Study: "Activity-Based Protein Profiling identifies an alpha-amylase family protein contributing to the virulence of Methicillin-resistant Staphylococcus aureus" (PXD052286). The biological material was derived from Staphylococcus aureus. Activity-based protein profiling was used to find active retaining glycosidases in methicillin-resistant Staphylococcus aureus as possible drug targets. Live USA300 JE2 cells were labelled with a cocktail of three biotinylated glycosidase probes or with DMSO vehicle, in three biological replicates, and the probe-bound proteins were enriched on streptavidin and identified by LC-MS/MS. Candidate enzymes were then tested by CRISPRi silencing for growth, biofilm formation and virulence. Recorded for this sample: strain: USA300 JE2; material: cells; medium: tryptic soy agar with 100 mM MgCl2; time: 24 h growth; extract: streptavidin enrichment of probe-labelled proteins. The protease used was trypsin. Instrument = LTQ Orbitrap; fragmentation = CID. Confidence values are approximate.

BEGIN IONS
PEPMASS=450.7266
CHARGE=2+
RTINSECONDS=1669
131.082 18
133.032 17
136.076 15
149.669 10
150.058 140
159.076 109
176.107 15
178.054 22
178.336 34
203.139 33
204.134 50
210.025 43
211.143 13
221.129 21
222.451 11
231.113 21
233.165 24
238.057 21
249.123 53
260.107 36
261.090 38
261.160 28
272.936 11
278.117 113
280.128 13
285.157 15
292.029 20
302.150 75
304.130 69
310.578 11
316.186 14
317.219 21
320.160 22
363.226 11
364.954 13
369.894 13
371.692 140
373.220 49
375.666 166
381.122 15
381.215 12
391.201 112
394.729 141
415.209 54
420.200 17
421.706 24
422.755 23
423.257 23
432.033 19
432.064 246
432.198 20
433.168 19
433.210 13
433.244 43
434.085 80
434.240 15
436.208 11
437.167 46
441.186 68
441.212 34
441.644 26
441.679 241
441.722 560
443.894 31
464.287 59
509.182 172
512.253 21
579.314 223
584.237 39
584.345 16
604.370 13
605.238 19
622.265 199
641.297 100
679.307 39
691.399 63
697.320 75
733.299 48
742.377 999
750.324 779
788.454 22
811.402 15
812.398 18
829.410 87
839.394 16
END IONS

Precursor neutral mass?
By the relation M = (m/z − 1.00728) × 2, M is 899.439 Da.

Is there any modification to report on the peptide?
No, nothing to report.

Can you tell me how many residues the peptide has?
8 residues.

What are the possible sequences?
ASYDFLGK
ID confidence: 99%
Other contenders: none close

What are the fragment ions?
- y2 +GK, 204.134
- y3 +L, 317.219
- y4 +F, 464.287
- y5 +D, 579.314
- y6 +Y, 742.377
- y6^2, 371.692
- y7 +S, 829.410
- y7^2, 415.209
- b2 +AS, 159.076
- b4 +YD, 437.167
- b5 +F, 584.237
- b6 +L, 697.320
- y7-18, 811.402
- b3-18, 304.130
- b6-18, 679.307
- a2, 131.082
- prec-18^2, 441.722
- internal-FL-28, 233.165
- internal-FL, 261.160
- internal-DFLG, 433.210
- imm. Y, 136.076